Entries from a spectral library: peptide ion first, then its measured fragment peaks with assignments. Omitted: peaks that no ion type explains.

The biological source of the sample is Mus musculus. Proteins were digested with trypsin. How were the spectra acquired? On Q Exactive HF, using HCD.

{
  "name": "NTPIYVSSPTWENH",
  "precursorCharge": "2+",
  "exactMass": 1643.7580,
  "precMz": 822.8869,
  "mz": [102.055,110.072,136.076,156.077,183.149,188.103,211.144,216.098,270.118,295.141,374.208,399.163,409.211,426.237,473.280,571.291,585.248,670.362,671.346,715.344,783.343,870.374,941.487,957.408,1056.473,1219.542,1332.641,1429.667],
  "ab": [144,443,348,239,999,354,763,338,288,113,685,169,118,118,205,117,157,122,112,182,644,365,108,962,569,863,122,267],
  "annotation": ["immonium E","immonium H","immonium Y","y1","int PI-CO","a2","int PI","b2","y2","b3-H2O","int PIY","y3","b4-NH3","b4","int PIYV","b5-H2O","y4","b6-H2O","b6-NH3","y12²⁺","y6","y7","b9-H2O","y8","y9","y10","y11","y12"]
}
Estimated confidence: 0.99